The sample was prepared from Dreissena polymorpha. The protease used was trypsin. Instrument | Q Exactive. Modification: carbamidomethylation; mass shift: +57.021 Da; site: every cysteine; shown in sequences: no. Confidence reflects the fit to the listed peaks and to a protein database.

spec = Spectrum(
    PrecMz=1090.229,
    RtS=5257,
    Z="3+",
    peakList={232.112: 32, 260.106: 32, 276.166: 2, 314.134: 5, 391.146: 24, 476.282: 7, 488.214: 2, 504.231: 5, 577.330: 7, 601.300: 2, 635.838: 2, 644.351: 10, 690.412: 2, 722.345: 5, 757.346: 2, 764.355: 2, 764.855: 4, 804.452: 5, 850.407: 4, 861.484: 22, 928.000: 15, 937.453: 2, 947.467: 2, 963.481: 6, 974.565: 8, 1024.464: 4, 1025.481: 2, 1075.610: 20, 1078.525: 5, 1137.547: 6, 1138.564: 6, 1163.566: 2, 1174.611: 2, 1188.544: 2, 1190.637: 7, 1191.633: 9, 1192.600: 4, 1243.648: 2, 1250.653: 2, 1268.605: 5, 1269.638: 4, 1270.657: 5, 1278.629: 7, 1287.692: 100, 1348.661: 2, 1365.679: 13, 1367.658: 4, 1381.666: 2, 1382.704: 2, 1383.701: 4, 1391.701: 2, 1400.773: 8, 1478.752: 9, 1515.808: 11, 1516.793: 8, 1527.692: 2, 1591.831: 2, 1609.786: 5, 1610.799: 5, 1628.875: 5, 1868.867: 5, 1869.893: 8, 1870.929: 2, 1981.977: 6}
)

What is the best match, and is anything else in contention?
CVMLSSLDLQHNELLDIPDTLGNLTSLTR (0.99)

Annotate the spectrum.
a_2 232.112; b_2 260.106; y_2 276.166; int PDT 314.134; b_3 391.146; y_4 476.282; b_4 504.231; y_5 577.330; y_12-NH3²⁺ 635.838; y_12²⁺ 644.351; y_6 690.412; b_13²⁺ 764.355; y_7 804.452; y_8 861.484; y_9 974.565; y_10 1075.610; y_11 1190.637; y_11 iso1 1191.633; y_12-NH3 1270.657; y_12 1287.692; y_13 1400.773; y_14 1515.808; b_13 1527.692; y_15 1628.875; b_16 1868.867; b_17 1981.977